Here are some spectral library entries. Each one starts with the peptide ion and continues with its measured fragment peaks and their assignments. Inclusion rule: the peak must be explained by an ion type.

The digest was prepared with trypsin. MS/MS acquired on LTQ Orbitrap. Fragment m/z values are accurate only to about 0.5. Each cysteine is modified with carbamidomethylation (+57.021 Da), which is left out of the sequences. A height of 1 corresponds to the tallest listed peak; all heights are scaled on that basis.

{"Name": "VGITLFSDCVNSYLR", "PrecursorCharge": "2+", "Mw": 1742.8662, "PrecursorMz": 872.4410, "data": [[288.28, 0.08, "y(2)"], [353.42, 0.06, "b(4)-H2O"], [451.27, 0.09, "y(3)"], [466.21, 0.05, "b(5)-H2O"], [484.25, 0.13, "b(5)"], [538.37, 0.17, "y(4)"], [614.42, 0.05, "b(6)-NH3"], [631.21, 0.13, "b(6) or y(10)^2"], [652.39, 0.36, "y(5)"], [653.43, 0.05, "y(5) M+1"], [700.39, 0.07, "b(7)-H2O"], [737.98, 0.09, "y(12)^2"], [794.57, 0.08, "y(13)^2"], [815.45, 0.06, "b(8)-H2O"], [833.49, 0.15, "b(8)"], [863.83, 1.00, "precursor-H2O^2"], [911.57, 0.21, "y(7)"], [975.44, 0.05, "b(9)-H2O"], [993.58, 0.05, "b(9)"], [1026.60, 0.38, "y(8)"], [1027.75, 0.07, "y(8) M+1"], [1092.55, 0.41, "b(10)"], [1093.51, 0.09, "b(10) M+1"], [1113.61, 0.58, "y(9)"], [1114.61, 0.16, "y(9) M+1"], [1206.65, 0.14, "b(11)"], [1260.56, 0.70, "y(10)"], [1261.43, 0.14, "y(10) M+1"], [1373.57, 0.23, "y(11)"], [1374.73, 0.05, "y(11) M+1"], [1438.62, 0.11, "b(13)-H2O"], [1474.57, 0.05, "y(12)"], [1569.88, 0.11, "b(14)"]]}
Conf.: almost certain, 99%

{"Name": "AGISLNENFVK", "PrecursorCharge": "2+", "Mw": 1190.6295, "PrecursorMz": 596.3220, "data": [[246.15, 0.08, "y(2)"], [311.30, 0.09, "b(4)-H2O"], [329.31, 0.05, "b(4)"], [393.43, 0.08, "y(3)"], [424.30, 0.14, "b(5)-H2O"], [442.30, 0.13, "b(5)"], [507.56, 0.17, "y(4)"], [532.42, 0.33, "y(9)^2"], [556.53, 0.07, "b(6)"], [587.30, 0.74, "precursor-H2O^2"], [636.43, 0.13, "y(5)"], [668.37, 0.04, "b(7)-NH3"], [685.52, 0.04, "b(7)"], [750.61, 0.68, "y(6)"], [751.51, 0.07, "y(6) M+1"], [799.49, 0.08, "b(8)"], [863.59, 0.34, "y(7)"], [929.55, 0.08, "b(9)-NH3"], [950.54, 1.00, "y(8)"], [951.65, 0.07, "y(8) M+1"], [1027.58, 0.07, "b(10)-H2O"], [1028.61, 0.21, "b(10)-NH3"], [1045.58, 0.30, "b(10)"]]}
Conf.: almost certain, 99%

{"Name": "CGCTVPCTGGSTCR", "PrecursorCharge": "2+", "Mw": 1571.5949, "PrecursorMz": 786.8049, "data": [[378.13, 0.03, "b(3)"], [560.21, 0.24, "b(5)-H2O"], [561.28, 0.07, "b(5)-H2O M+1"], [578.29, 0.20, "b(5)"], [579.23, 0.04, "b(5) M+1"], [637.33, 0.02, "y(6)"], [778.06, 0.19, "precursor-H2O^2"], [995.54, 1.00, "y(9)"], [996.53, 0.39, "y(9) M+1"], [1094.45, 0.04, "y(10)"]]}
Conf.: almost certain, 99%

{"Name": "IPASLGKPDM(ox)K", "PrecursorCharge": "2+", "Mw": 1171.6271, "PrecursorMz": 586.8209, "data": [[294.23, 0.23, "y(2)"], [369.34, 0.03, "b(4)"], [464.45, 0.02, "b(5)-H2O"], [506.28, 0.13, "y(4)"], [507.27, 0.03, "y(4) M+1"], [521.52, 0.12, "y(10)-H2O^2 or b(6)-H2O"], [530.35, 0.30, "y(10)^2"], [577.95, 1.00, "precursor-H2O^2"], [634.43, 0.06, "y(5)"], [667.54, 0.09, "b(7)"], [879.60, 0.40, "b(9)"], [880.76, 0.07, "b(9) M+1"], [891.60, 0.04, "y(8)"], [962.57, 0.07, "y(9)"], [963.60, 0.04, "y(9) M+1"], [1026.50, 0.03, "b(10)"]]}
Conf.: almost certain, 99%